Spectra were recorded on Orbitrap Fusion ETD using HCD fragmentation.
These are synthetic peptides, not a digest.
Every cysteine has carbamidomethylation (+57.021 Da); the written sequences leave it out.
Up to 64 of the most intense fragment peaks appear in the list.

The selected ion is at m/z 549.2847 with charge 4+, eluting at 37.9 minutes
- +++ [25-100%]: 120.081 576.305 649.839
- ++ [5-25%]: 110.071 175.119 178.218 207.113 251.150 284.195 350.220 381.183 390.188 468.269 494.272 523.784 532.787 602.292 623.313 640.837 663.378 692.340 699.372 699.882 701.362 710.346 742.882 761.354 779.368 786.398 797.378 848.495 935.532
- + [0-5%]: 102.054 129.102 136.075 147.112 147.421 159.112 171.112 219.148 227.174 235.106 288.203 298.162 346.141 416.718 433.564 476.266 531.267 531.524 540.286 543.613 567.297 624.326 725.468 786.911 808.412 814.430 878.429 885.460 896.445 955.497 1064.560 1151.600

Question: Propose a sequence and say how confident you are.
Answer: LHVSGESSVFSESGKDFLLR (confident)

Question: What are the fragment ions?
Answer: 102.054 (immonium E), 110.071 (immonium H), 120.081 (immonium F), 175.119 (y1), 207.113 (int FS-CO), 227.174 (int LL), 235.106 (int FS), 251.150 (b2), 288.203 (y2), 350.220 (b3), 381.183 (int HVSG), 390.188 (b8-H2O++), 433.564 (y11+++), 468.269 (y8++), 476.266 (b5-H2O), 494.272 (b5), 523.784 (y9-H2O++), 532.787 (y9++), 567.297 (y10-H2O++), 576.305 (y10++), 623.313 (b6), 624.326 (b6 M+1), 640.837 (y11-H2O++), 649.839 (y11++), 663.378 (y5), 692.340 (b7-H2O), 699.372 (y12++), 699.882 (y12++ M+1), 710.346 (b7), 742.882 (y13++), 779.368 (b8-H2O), 786.398 (y14++), 786.911 (y14++ M+1), 797.378 (b8), 848.495 (y7), 878.429 (b9-H2O), 896.445 (b9), 935.532 (y8), 1064.560 (y9), 1151.600 (y10)

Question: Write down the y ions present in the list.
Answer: y1, y2, y5, y7, y8, y9, y10, y11, y12, y13 and y14.

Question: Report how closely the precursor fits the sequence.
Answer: The calculated value is m/z 549.2839, and the resulting error is +1.4 ppm.

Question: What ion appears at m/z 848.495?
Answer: Assignment for m/z 848.495: y7, i.e. the last 7 residues (GKDFLLR), charge 1+.